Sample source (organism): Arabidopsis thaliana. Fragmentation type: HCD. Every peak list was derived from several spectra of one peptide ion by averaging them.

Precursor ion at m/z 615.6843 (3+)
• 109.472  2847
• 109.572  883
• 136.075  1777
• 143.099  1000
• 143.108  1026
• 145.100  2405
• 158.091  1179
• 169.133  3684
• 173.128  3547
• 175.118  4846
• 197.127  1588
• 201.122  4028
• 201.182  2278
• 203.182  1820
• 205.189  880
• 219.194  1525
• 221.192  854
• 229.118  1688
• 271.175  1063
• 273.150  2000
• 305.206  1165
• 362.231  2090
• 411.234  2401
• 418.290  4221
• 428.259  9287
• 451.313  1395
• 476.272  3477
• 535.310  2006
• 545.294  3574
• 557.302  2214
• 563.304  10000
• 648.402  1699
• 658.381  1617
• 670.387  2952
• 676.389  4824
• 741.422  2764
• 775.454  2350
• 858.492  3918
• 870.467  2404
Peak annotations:
175.118 → y_1 +R
428.259 → y_4 +PVG
557.302 → y_5 +E
670.387 → y_6 +L
741.422 → y_7 +A
870.467 → y_8 +E
362.231 → b_1 +(itraq8)-G
476.272 → b_2 +N
563.304 → b_3 +S
676.389 → b_4 +I
775.454 → b_5 +V
158.091 → y_1-NH3
411.234 → y_4-NH3
545.294 → b_3-H2O
658.381 → b_4-H2O
858.492 → b_6-H2O
535.310 → a_3
648.402 → a_4
169.133 → internal PV-CO
173.128 → internal SI-CO
197.127 → internal PV
201.122 → internal SI
229.118 → internal VE
305.206 → tag ion
Possible peptides:
  (itraq8)-GNSIVTVEALEPVGR [0.99]
Calculated mass: 1844.0310 Da; Share of listed intensity explained: 75%; Protein: Probable small nuclear ribonucleoprotein G (At2g23930, O82221); Species: Arabidopsis thaliana